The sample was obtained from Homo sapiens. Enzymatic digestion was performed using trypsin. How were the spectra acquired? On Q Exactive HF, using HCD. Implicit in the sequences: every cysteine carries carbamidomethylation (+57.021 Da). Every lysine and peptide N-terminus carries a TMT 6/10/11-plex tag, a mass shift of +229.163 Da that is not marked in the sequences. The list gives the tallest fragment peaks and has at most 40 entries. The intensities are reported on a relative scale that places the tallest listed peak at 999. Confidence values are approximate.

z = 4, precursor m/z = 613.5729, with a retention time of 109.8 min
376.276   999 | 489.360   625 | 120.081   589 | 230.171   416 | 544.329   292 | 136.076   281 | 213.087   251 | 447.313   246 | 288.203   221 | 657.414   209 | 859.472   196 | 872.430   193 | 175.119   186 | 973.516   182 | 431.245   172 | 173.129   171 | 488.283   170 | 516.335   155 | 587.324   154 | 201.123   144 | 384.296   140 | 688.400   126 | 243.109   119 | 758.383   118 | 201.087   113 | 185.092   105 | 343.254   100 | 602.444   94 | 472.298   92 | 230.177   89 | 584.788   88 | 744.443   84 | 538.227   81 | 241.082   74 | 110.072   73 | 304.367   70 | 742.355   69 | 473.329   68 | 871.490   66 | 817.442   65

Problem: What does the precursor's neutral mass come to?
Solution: 2450.262 Da = 4 × (m/z − 1.00728).

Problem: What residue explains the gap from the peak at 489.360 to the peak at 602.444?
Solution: The step is 113.084; leucine or isoleucine (L/I) has residue mass 113.084 and matches it.

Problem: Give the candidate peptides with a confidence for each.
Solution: SNILSDNPDFSDEADIIK 0.99

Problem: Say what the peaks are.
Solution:
- 376.276: y1+
- 489.360: y2+
- 602.444: y3+
- 431.245: b2+
- 544.329: b3+
- 657.414: b4+
- 744.443: b5+
- 859.472: b6+
- 973.516: b7+
- 516.335: a3+
- 173.129: internal LS-CO
- 185.092: internal PD-CO
- 201.087: internal EA
- 201.123: internal LS
- 213.087: internal PD
- 120.081: immonium F
- 230.171: cleaved tag

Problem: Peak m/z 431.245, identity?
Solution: Ion b2+ is the peak at m/z 431.245: the first 2 residues (SN), charge 1+.

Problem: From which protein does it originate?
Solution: WD repeat and HMG-box DNA-binding protein 1 (WDHD1, O75717), residues 1031 to 1048.